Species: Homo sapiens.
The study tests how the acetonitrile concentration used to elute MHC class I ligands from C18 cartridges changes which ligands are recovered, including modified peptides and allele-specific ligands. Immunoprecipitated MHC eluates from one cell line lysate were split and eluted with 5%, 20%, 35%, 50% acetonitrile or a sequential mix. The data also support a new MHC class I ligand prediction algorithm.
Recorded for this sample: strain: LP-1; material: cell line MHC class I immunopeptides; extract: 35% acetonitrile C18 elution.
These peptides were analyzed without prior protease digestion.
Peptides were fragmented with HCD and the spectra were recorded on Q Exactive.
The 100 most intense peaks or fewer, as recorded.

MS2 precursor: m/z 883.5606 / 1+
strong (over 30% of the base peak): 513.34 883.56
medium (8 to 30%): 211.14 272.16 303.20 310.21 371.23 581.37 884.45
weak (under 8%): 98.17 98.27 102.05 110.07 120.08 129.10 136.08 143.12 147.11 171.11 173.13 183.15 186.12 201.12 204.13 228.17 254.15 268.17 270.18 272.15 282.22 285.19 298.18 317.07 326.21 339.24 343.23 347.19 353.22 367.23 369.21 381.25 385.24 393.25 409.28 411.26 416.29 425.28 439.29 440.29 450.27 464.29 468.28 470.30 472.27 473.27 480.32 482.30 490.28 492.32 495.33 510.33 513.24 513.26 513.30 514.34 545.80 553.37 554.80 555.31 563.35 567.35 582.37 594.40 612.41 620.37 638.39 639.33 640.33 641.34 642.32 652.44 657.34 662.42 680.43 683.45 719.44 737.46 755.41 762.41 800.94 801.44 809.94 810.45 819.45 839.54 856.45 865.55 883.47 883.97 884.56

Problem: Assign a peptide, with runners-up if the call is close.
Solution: TVAVPLVGK [99%]

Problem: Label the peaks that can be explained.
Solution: 129.10 y1-H2O, 143.12 internal VA-CO, 147.11 y1, 171.11 internal VA, 173.13 a2, 183.15 internal PL-CO, 186.12 y2-H2O, 201.12 b2, 204.13 y2, 211.14 internal PL, 268.17 internal AVP, 270.18 internal VAV, 272.16 b3, 285.19 y3-H2O, 303.20 y3, 310.21 internal VPL, 343.23 a4, 353.22 b4-H2O, 367.23 internal VAVP, 371.23 b4, 381.25 internal AVPL, 409.28 internal VPLV, 416.29 y4, 440.29 a5, 450.27 b5-H2O, 468.28 b5, 513.34 y5, 514.34 y5 M+1, 553.37 a6, 563.35 b6-H2O, 581.37 b6, 582.37 b6 M+1, 612.41 y6, 652.44 a7, 662.42 b7-H2O, 680.43 b7, 683.45 y7, 719.44 b8-H2O, 737.46 b8, 865.55 prec-H2O, 883.56 prec, 884.56 prec M+1

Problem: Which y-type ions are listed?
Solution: y1, y2, y3, y4, y5, y6 and y7.